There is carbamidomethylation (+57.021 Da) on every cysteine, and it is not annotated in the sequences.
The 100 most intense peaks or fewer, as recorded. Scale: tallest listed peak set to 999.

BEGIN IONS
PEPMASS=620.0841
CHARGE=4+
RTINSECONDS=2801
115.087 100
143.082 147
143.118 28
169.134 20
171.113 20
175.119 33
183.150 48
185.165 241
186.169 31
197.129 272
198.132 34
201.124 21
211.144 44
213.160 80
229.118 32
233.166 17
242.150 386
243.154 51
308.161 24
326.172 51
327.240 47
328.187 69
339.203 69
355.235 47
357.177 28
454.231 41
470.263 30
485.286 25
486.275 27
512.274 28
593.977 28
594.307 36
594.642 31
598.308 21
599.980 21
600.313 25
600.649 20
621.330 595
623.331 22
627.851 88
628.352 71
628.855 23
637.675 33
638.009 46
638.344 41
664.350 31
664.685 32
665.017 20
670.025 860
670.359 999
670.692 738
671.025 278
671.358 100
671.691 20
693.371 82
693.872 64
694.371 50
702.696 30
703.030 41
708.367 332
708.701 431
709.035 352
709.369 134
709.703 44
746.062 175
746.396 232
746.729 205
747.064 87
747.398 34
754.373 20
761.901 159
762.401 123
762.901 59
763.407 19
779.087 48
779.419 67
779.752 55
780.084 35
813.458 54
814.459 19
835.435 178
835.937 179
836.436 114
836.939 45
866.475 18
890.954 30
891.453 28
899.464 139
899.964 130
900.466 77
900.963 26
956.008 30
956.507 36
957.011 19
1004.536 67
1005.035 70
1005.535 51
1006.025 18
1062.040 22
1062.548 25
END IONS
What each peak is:
y1 +R 175.119
y8 813.458
y9++ +R 485.286
y12++ +GVE 627.851
y13++ +M 693.371
y14++ +H 761.901
y15++ +F 835.435
y16++ +Q 899.464
y16+++ 599.980
y17++ +L 956.008
y17+++ 637.675
y18++ +P 1004.536
y18+++ 670.025
y19++ +D 1062.040
y19+++ 708.367
y20+++ +I 746.062
y21+++ +V 779.087
b2 +AA 143.082
b3 +V 242.150
b4 +I 355.235
b5 +D 470.263
y16-NH3++ 890.954
a2 115.087
a4 327.240
int AV-CO 143.118
int AV 171.113
int PL-CO 183.150
int VI-CO 185.165
int VT 201.124
int PL 211.144
int VI 213.160
int ID 229.118
int IDP 326.172
int VID 328.187
int PLQ 339.203
int DPLQ 454.231
int PLQF 486.275
int PLQFH 623.331
int PLQFHM 754.373
int VI-CO isotope 186.169
b3 isotope 243.154
y16+++ isotope 600.313
y16+++ 2nd isotope 600.649
y12++ isotope 628.352
y12++ 2nd isotope 628.855
y17+++ isotope 638.009
y17+++ 2nd isotope 638.344
y18+++ isotope 670.359
y18+++ 2nd isotope 670.692
y18+++ 3rd isotope 671.025
y13++ isotope 693.872
y13++ 2nd isotope 694.371
y19+++ isotope 708.701
y19+++ 2nd isotope 709.035
y19+++ 3rd isotope 709.369
y20+++ isotope 746.396
y20+++ 2nd isotope 746.729
y20+++ 3rd isotope 747.064
y14++ isotope 762.401
y14++ 2nd isotope 762.901
y14++ 3rd isotope 763.407
y21+++ isotope 779.419
y21+++ 2nd isotope 779.752
y21+++ 3rd isotope 780.084
y8 isotope 814.459
y15++ isotope 835.937
y15++ 2nd isotope 836.436
y15++ 3rd isotope 836.939
y16-NH3++ isotope 891.453
y16++ isotope 899.964
y16++ 2nd isotope 900.466
y16++ 3rd isotope 900.963
y17++ isotope 956.507
y17++ 2nd isotope 957.011
y18++ isotope 1005.035
y18++ 2nd isotope 1005.535
y19++ isotope 1062.548
Peptide call: AAVIDPLQFHMGVERPGVTNVAR, 0.99
Modified residues: none
Chemical formula: C109H177N33O31S
Bond coverage: 13 of 22
Source protein: Ribosomal protein S6 kinase alpha-5 (RPS6KA5, O75582)
Protein positions: 388-410
Neutral mass: 2476.307 Da

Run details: The sample analysed here came from Homo sapiens. Fragmentation was done with HCD.